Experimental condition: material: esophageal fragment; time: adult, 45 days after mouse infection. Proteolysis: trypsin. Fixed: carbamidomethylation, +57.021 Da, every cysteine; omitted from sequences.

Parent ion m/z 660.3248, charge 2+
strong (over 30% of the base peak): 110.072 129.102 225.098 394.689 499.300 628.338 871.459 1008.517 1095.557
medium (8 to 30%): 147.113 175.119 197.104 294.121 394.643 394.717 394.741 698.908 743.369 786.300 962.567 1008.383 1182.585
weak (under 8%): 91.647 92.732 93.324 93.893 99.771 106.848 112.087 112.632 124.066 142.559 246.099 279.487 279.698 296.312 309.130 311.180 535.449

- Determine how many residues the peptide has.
  11 residues in total.

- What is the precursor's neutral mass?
  Neutral mass: 1318.635 Da; formula: (m/z − 1.00728) × 2.

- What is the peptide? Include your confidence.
    HSSHKDEPINR, 0.99

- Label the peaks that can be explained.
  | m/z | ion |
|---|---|
| 110.07 | imm H |
| 112.09 | imm R-NH3 |
| 175.12 | y1 |
| 197.10 | a2 |
| 225.10 | b2 |
| 294.12 | b3-H2O |
| 499.30 | y4 |
| 628.34 | y5 |
| 743.37 | y6 |
| 871.46 | y7 |
| 1008.52 | y8 |
| 1095.56 | y9 |
| 1182.59 | y10 |